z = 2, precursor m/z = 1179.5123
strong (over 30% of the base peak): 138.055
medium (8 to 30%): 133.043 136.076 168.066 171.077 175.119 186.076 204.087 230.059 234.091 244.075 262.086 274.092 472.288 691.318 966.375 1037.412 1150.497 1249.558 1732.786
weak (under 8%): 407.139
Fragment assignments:
y1: 175.119
y5: 691.318
y7: 966.375
y8: 1037.412
y9: 1150.497
y10: 1249.558
y15: 1732.786
b2: 262.086
b2-H2O: 244.075
b3-H2O: 407.139
a1: 133.043
a2: 234.091
immonium Y: 136.076
Possible sequences:
* C[+57.0215]TYSNPEGTVVLAC[+57.0215]DEVQC[+57.0215]R (0.90)
Explained intensity: 47%
Bond coverage: 8 of 19
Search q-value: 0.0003
Protein's organism: Equus caballus
Measured neutral mass: 2357.010 Da
Order not shown by the fragments: C1-T2, Y3-N5, P6-V10, C14-D15, E16-C19

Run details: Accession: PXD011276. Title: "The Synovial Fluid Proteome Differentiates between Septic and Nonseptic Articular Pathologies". Organism: Equus caballus. Recorded for this sample: material: synovial fluid; health: healthy; collection: post mortem, abattoir; extract: ProteoMiner low-abundance protein enrichment, on-bead tryptic digest. Protease: trypsin. The instrument was Q Exactive.